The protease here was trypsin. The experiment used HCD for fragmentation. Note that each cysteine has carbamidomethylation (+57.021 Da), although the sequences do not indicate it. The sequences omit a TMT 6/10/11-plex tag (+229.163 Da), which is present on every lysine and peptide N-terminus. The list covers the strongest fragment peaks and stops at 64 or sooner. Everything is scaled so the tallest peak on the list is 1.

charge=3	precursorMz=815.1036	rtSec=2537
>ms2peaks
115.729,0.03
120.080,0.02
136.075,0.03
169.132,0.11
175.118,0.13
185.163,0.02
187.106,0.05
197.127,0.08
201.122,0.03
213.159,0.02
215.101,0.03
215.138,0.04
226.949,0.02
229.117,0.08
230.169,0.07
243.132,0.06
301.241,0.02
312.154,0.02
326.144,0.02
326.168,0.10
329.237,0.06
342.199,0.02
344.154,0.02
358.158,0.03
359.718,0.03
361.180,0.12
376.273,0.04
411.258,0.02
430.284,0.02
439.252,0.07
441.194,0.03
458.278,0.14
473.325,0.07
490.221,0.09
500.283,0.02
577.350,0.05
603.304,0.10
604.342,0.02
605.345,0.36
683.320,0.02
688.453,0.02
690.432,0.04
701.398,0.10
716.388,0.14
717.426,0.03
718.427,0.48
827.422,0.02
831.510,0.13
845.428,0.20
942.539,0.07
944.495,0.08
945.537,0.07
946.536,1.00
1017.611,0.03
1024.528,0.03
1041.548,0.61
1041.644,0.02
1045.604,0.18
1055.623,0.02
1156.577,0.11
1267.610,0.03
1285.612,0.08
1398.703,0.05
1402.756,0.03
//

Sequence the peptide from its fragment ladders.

Precursor m/z 815.1036 at 3+ works out to 2442.289 Da neutral mass.

Stepping through the y ions from the C-terminus, beginning from water plus a proton (19.018):
y1 175.118: +156.100 = R
y? 361.180: +186.062 = a gap (could be W, or A + D, or E + G, in either order)
y? 490.221: +129.041 = E
y? 603.304: +113.083 = L/I
y? 716.388: +113.084 = L/I
y? 845.428: +129.040 = E
y? 944.495: +99.067 = V
y? 1041.548: +97.053 = P
y? 1156.577: +115.029 = D
y? 1285.612: +129.035 = E
y? 1398.703: +113.091 = L/I
The whole peptide (MH+) lies 1044.59 above the last y ion, matching a gap of unknown composition

From a start of one proton (1.007), the b ions read from the N-terminal end:
b1 329.237: +328.230 = V with the terminal +229.16
b2 458.278: +129.041 = E
b3 605.345: +147.067 = F
b4 718.427: +113.082 = L/I
b5 831.510: +113.083 = L/I
b6 946.536: +115.026 = D
b7 1045.604: +99.068 = V
b? 1402.756: +357.152 = a gap of unknown composition

Sequence with mass gaps: VEFLLDVLEDPVELLE<186.062>R. L is written for L/I.

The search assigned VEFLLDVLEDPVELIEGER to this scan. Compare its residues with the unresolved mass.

186.062 Da is GE, whose residues add up to 186.064.
Peptide mass: 2442.310 Da (calculated).

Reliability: confident, 99%
Marked peaks: {"120.080": "imm. F", "169.132": "PV-CO internal", "175.118": "y(1)", "185.163": "VL-CO internal", "187.106": "DV-CO internal", "197.127": "PV internal", "201.122": "LD-CO internal", "213.159": "VL internal", "215.101": "DV internal", "215.138": "LE-CO internal", "229.117": "LD internal", "230.169": "cleaved tag", "243.132": "LE internal", "301.241": "a(1)", "312.154": "DPV internal", "326.168": "PVE internal", "329.237": "b(1)", "342.199": "LLD internal", "344.154": "y(3)-NH3", "358.158": "LED internal", "361.180": "y(3)", "430.284": "a(2)", "439.252": "PVEL internal", "441.194": "EDPV internal", "458.278": "b(2)", "490.221": "y(4)", "577.350": "a(3)", "603.304": "y(5)", "605.345": "b(3)", "690.432": "a(4)", "716.388": "y(6)", "718.427": "b(4)", "827.422": "y(7)-H2O", "831.510": "b(5)", "845.428": "y(7)", "944.495": "y(8)", "946.536": "b(6)", "1017.611": "a(7)", "1024.528": "y(9)-NH3", "1041.548": "y(9)", "1045.604": "b(7)", "1156.577": "y(10)", "1267.610": "y(11)-H2O", "1285.612": "y(11)", "1398.703": "y(12)", "1402.756": "b(10)"}